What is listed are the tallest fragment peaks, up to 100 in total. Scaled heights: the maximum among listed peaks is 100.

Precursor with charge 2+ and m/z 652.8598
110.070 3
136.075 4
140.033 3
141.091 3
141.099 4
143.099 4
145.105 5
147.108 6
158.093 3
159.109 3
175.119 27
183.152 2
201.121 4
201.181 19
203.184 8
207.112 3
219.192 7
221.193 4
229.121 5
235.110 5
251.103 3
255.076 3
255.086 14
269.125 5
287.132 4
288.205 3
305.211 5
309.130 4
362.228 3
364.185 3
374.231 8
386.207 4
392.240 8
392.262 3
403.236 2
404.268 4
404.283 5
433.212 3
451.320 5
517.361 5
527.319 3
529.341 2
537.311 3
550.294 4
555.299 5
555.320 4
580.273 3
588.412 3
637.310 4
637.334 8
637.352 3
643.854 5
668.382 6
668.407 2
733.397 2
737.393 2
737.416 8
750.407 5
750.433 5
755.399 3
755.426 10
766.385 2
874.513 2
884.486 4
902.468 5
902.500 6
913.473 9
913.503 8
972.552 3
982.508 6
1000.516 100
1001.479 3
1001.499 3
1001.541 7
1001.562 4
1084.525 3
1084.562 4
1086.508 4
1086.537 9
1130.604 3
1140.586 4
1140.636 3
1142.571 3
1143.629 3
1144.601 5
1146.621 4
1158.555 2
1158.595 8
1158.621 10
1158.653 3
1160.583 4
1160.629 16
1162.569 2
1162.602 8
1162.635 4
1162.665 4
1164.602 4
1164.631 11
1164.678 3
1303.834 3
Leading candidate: (+304.21)-SYLSFVER [secure]
PTMs: an iTRAQ 8-plex tag on the N-terminus
Formula: C53[13C]7H93N14[15N]O17
Precursor error: -2.2 ppm
Backbone bonds with an ion: 7 of 7
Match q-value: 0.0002
From protein: BMP/retinoic acid-inducible neural-specific protein 1 (BRINP1, A0ABI7WXI4)
Residues: 53-60
Neutral mass: 1303.705 Da
Assignments: 175.119: y(1), 755.426: b(4), 913.473: y(7), 737.416: b(4)-H2O, 392.240: b(1), 637.334: y(5), 668.382: b(3), 902.500: b(5), 750.407: y(6), 555.299: b(2), 305.211: cleaved tag, 643.854: p-H2O++, 884.486: b(5)-H2O, 287.132: y(2)-NH3, 136.075: Imm-Y, 386.207: y(3)-NH3, 550.294: y(4), 1001.562: b(6), 158.093: y(1)-NH3, 1130.604: b(7), 364.185: internal-YLS, 527.319: a(2), 733.397: y(6)-NH3, 403.236: y(3)

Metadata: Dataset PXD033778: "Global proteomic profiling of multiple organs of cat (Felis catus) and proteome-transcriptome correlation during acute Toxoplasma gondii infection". The sample was taken from Felis catus. Sample conditions: time: 7 days post-infection. The enzyme used for digestion was trypsin. Recorded on TripleTOF 5600.